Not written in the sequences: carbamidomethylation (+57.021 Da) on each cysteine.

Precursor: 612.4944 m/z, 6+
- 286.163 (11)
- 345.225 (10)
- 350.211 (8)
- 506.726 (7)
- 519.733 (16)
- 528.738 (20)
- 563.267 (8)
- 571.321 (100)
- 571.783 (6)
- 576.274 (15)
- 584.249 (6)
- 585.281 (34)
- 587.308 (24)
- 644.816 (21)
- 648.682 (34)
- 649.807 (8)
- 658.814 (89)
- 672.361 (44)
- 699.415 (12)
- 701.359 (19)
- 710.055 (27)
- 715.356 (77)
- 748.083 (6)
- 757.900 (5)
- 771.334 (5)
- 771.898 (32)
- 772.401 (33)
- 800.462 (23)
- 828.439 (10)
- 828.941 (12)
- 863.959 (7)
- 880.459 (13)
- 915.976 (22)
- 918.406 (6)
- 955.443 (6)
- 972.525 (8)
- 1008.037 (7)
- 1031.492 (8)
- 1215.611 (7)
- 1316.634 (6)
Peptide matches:
* ISMDHPHHTLFIILALANANRDEFLTKPEVAR [highly likely, 90%]
Modified residues: none | Precursor mass error: -0.6 ppm | Explained intensity: 86% | Backbone bonds with an ion: 14 of 31 | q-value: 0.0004 | Organism: Homo sapiens | Measured neutral mass: 3668.923 Da | Order taken from the database: I1-H5, P6-T9, N18-L25, P28-E29, V30-R32
Matched peaks:
345.225	y3
571.321	y5
286.163	y5^2
699.415	y6
350.211	y6^2
800.462	y7
880.459	y15^2
587.308	y15^3
915.976	y16^2
972.525	y17^2
648.682	y17^3
1008.037	y18^2
672.361	y18^3
710.055	y19^3
584.249	b5
528.738	b9^2
585.281	b10^2
658.814	b11^2
715.356	b12^2
771.898	b13^2
828.439	b14^2
863.959	b15^2
519.733	b9-H2O^2
576.274	b10-H2O^2
649.807	b11-H2O^2
772.401	b13^2 13C
828.941	b14^2 13C

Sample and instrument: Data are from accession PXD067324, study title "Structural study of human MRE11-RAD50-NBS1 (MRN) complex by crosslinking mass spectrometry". Taxonomy: Homo sapiens. Sample details: material: purified recombinant MRN complex with ATM and DNA; strain: Expi293F (expression host); treatment: BS3 crosslinking with 80 bp dsDNA, ATP and ATM; extract: in-gel trypsin digest. The protein sample was treated with trypsin for digestion. The mass spectrometer used for acquisition was Orbitrap Exploris 480. Fragment peaks have been charge-reduced to 1+ wherever their charge could be determined.